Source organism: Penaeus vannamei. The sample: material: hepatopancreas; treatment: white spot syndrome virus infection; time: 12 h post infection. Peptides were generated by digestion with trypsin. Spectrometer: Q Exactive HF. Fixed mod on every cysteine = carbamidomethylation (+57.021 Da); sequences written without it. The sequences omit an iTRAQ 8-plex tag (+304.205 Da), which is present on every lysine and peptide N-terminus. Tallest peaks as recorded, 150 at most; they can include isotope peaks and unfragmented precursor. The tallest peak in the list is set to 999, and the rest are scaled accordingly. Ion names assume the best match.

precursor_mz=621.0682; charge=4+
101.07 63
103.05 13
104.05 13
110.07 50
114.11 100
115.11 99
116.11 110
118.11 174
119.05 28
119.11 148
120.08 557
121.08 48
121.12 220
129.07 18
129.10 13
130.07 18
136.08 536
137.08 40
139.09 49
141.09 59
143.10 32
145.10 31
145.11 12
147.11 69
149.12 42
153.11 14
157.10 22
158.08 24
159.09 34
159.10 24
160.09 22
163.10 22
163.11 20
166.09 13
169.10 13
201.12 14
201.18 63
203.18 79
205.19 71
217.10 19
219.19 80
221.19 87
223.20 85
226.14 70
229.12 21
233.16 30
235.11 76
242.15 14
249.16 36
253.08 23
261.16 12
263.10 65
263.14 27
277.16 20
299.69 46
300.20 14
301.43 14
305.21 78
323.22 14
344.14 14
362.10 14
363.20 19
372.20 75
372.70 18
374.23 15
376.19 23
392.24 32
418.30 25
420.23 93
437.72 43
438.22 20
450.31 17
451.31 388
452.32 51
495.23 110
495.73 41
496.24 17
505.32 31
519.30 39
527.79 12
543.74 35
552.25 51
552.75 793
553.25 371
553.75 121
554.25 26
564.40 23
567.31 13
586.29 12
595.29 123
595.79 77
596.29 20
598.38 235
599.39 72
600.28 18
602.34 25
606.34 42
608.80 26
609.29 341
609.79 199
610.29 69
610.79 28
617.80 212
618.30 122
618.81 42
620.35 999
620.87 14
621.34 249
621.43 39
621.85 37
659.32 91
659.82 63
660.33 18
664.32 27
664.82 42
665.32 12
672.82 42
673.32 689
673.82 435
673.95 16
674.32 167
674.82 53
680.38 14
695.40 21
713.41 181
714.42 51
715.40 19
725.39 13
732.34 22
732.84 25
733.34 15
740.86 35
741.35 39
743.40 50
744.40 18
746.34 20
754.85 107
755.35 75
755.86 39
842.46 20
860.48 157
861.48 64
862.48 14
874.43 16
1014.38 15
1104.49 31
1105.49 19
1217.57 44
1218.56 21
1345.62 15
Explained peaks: imm. Q = 101.07, imm. M = 104.05, imm. H = 110.07, tag reporter = 114.11, tag reporter = 115.11, tag reporter = 116.11, tag reporter = 118.11, tag reporter = 119.11, tag reporter = 121.12, imm. Y = 136.08, imm. Y 13C = 137.08, internal-DL-CO = 201.12, internal-DL = 229.12, internal-LF-CO = 233.16, internal-FD-CO = 235.11, internal-LQ = 242.15, internal-YL-CO = 249.16, internal-LF = 261.16, internal-FD = 263.10, internal-YL = 277.16, y2++ = 299.69, y2++ 13C = 300.20, tag ion = 305.21, internal-DDL = 344.14, internal-MDD = 362.10, b4-H2O++ = 363.20, b4++ = 372.20, b4++ 13C = 372.70, internal-LFD = 376.19, a1+ = 392.24, b1+ = 420.23, b5++ = 437.72, b5++ 13C = 438.22, y1+ = 451.31, y1+ 13C = 452.32, b6++ = 495.23, b6++ 13C = 495.73, b6++ 13C2 = 496.24, b2+ = 519.30, b7-H2O++ = 543.74, b7++ = 552.75, b7++ 13C = 553.25, b7++ 13C2 = 553.75, b7++ 13C3 = 554.25, y2+ = 598.38, y2+ 13C = 599.39, b8-H2O++ = 600.28, b3+ = 606.34, b8++ = 609.29, b8++ 13C = 609.79, b8++ 13C2 = 610.29, b8++ 13C3 = 610.79, b9-H2O++ = 664.32, b9-H2O++ 13C = 664.82, b9-H2O++ 13C2 = 665.32, b9++ = 673.32, b9++ 13C = 673.82, b9++ 13C2 = 674.32, b9++ 13C3 = 674.82, y8-H2O++ = 680.38, y3-H2O+ = 695.40, y3+ = 713.41, y3+ 13C = 714.42, a4+ = 715.40, b4-H2O+ = 725.39, b4+ = 743.40, b4+ 13C = 744.40, b10-NH3++ = 746.34, b10++ = 754.85, b10++ 13C = 755.35, y4-H2O+ = 842.46, y4+ = 860.48, y4+ 13C = 861.48, b5+ = 874.43, b7+ = 1104.49, b7+ 13C = 1105.49, b8+ = 1217.57, b8+ 13C = 1218.56, b9+ = 1345.62
Proposed sequence: DVSHMDDLQYLFDFK [0.99]
Mods: only the fixed ones | Elemental formula: C99[13C]14H169N25[15N]2O33S | Explained intensity: 63% | Bond coverage: 14 of 14 | Neutral mass: 2480.244 Da